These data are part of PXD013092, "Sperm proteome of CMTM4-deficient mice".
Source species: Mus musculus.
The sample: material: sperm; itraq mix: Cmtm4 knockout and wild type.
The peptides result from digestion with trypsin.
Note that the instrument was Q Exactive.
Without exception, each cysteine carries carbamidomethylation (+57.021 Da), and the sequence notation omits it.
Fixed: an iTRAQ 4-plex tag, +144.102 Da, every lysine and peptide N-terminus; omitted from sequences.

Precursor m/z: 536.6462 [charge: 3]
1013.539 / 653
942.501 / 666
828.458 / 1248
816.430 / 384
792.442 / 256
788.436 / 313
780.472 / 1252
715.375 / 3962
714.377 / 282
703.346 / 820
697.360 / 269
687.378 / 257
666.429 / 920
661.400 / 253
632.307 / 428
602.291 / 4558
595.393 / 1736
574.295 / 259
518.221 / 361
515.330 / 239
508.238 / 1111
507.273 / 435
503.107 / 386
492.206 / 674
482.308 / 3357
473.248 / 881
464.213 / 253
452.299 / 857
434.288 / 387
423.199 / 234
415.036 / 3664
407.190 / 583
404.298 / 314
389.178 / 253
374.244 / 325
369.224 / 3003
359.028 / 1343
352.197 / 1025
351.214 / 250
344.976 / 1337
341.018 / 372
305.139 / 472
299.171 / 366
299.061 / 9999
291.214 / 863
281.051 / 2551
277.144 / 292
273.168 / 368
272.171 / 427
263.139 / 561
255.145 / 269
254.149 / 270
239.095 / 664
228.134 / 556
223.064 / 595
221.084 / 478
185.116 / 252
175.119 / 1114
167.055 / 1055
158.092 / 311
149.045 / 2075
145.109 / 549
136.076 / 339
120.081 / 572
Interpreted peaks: 175.119 y1 | 272.171 y2 | 369.224 y3 | 185.116 y3++ | 482.308 y4 | 595.393 y5 | 666.429 y6 | 780.472 y7 | 273.168 b1 | 473.248 b3 | 602.291 b4 | 715.375 b5 | 828.458 b6 | 942.501 b7 | 1013.539 b8 | 158.092 y1-NH3 | 255.145 y2-NH3 | 351.214 y3-H2O | 352.197 y3-NH3 | 697.360 b5-H2O | 574.295 a4 | 687.378 a5 | 228.134 int LN | 299.171 int LNA | 145.109 whole tag
Putative IDs:
1) QAEEILNAILPPR, 99%
PTMs: only the fixed ones
Chemical formula: C69[13C]3H122N19[15N]O21
Calculated monoisotopic mass: 1606.9164 Da
Precursor mass error: +0.2 ppm
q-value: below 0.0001
From protein: Axonemal dynein light intermediate polypeptide 1 (Dnali1, Q8BVN8)
Position in protein: 64-76
Order not fixed by the main ion series: A2-E3